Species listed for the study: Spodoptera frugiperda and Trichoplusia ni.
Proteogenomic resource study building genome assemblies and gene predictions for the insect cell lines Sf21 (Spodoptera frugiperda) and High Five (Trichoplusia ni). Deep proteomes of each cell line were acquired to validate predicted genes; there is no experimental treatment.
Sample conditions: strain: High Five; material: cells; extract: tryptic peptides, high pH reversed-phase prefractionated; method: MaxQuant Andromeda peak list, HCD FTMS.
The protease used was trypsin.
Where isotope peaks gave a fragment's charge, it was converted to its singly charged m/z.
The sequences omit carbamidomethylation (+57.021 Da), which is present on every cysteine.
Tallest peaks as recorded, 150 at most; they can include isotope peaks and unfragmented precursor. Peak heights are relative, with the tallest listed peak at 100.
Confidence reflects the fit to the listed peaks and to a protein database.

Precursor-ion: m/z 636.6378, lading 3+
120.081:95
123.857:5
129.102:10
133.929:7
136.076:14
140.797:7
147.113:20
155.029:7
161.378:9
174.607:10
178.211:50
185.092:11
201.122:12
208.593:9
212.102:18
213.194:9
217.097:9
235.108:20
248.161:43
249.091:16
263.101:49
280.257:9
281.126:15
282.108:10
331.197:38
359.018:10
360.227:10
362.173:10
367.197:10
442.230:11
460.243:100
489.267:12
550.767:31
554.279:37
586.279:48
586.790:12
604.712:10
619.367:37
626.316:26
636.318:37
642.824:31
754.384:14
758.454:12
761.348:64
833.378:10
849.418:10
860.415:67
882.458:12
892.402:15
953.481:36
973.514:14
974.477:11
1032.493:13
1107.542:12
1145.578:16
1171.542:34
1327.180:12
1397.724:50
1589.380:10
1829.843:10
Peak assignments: immonium F = 120.081 | y1-H2O = 129.102 | y1 = 147.113 | a2 = 235.108 | b2 = 263.101 | y4 = 360.227 | internal TM[Oxidation]L = 362.173 | y5 = 489.267 | y10++ = 550.767 | y11-CH4SO++ = 554.279 | y11++ = 586.279 | y6 = 626.316 | y12++ = 642.824 | y7 = 754.384 | y8 = 882.458 | y9 = 953.481 | y11 = 1171.542 | y13 = 1397.724
Candidate: FDTM[Oxidation]LLAM[Oxidation]AQQHEGGVK, 0.99
Mods: oxidation on M4 and oxidation on M8
Molecular formula: C81H130N22O27S2
Stretches of unproven order: F1-D2, T3-M4, G14-V16